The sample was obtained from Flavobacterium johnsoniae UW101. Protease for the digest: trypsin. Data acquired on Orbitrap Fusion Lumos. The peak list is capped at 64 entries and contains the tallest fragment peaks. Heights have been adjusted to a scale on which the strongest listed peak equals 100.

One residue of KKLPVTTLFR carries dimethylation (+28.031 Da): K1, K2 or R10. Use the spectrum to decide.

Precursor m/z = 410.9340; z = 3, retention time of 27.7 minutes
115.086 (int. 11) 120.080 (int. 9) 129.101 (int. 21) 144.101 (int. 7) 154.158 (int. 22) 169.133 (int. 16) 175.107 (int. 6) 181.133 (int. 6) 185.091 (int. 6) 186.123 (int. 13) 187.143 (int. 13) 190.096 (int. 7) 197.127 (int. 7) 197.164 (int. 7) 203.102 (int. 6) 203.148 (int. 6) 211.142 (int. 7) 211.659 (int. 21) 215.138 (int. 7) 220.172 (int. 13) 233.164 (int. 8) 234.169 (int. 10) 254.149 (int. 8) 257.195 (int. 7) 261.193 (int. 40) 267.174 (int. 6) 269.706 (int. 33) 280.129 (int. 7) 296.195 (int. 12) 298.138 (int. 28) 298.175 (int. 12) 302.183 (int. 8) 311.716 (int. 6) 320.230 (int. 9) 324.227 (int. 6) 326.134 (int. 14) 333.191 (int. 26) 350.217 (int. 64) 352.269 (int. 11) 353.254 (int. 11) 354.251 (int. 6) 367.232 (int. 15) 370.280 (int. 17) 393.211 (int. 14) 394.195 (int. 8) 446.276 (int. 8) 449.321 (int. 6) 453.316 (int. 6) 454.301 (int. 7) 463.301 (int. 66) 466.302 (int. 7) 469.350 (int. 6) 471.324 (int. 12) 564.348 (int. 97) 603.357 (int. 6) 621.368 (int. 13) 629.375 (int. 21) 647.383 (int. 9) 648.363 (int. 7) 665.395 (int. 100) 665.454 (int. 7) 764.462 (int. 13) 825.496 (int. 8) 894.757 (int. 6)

KKLPVTTLFR[Dimethyl], modified at R10. The site that agrees with y3 at 463.301, y4 at 564.348 and y5 at 665.395 is R10 and not K2. y3 at 463.301, y4 at 564.348 and y5 at 665.395 can be matched with the modification on R10, but not with it on K1.

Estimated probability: 0.90
Annotation: 120.080 = immonium F; 129.101 = b2 2+; 169.133 = internal-PV-CO; 175.107 = internal-TT-CO; 185.091 = internal-TT-H2O; 186.123 = y1-NH3; 187.143 = internal-TL-CO; 197.127 = internal-PV; 203.102 = internal-TT; 203.148 = y1; 211.142 = internal-LP; 215.138 = internal-TL; 234.169 = b4 2+; 257.195 = b2; 298.175 = internal-PVT; 333.191 = y2-NH3; 350.217 = y2; 352.269 = b3-H2O; 353.254 = b3-NH3; 370.280 = b3; 446.276 = y3-NH3; 449.321 = b4-H2O; 463.301 = y3; 564.348 = y4; 647.383 = y5-H2O; 648.363 = y5-NH3; 665.395 = y5; 764.462 = y6